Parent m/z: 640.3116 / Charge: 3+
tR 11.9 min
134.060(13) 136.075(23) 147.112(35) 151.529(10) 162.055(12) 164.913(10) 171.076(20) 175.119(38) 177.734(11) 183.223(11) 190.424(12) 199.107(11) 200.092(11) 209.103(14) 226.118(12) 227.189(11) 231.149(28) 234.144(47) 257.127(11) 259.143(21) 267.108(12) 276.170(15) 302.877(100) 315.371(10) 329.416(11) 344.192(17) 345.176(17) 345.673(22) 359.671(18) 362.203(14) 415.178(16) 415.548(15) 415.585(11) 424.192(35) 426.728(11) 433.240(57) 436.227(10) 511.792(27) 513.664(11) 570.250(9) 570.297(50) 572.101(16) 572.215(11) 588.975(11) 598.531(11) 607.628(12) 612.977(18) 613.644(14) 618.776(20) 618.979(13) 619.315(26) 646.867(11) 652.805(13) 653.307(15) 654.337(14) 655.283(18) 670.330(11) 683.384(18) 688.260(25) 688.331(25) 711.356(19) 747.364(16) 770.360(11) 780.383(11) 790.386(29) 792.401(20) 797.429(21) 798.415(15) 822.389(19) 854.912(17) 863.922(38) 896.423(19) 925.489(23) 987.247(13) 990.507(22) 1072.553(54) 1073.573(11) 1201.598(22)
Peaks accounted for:
147.112,y1 +K
234.144,y2 +S
362.203,y3 +Q
433.240,y4 +A
570.297,y5 +H
683.384,y6 +L
797.429,y7 +N
925.489,y8 +Q
1072.553,y9 +F
1201.598,y10 +E
822.389,y14++
276.170,b2 +KF
359.671,b6++
424.192,b7++ +E
618.776,b10++ +FQN
344.192,y3-H2O
345.176,y3-NH3
790.386,y14-CH4SO++
259.143,b2-NH3
654.337,b6-CH4SO
770.360,b13-H2O++
618.979,parent-CH4SO+++
436.227,internal NLHA
619.315,parent-CH4SO+++ 13C
Peptide matches:
#1 KFSAM[Oxidation]HEFQNLHAQSK - 0.99
Modified residues: oxidation on M5 | Molecular formula: C84H127N25O25S | Monoisotopic mass: 1917.9156 Da | Precursor mass error: -1.4 ppm | Share of listed intensity explained: 40% | Backbone bonds with an ion: 11 of 15 | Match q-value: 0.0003 | From protein: Glycogen [starch] synthase, muscle (Gys1, Q9Z1E4) | Observed mass: 1917.913 Da | Order not shown by the fragments: K1-F2, S3-H6

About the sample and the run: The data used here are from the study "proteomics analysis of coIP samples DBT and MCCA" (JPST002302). Taxon: Mus musculus. Sample conditions: treatment: anti-MCCA antibody pull-down. Proteolytic enzyme: trypsin. Instrument: Q Exactive, HCD.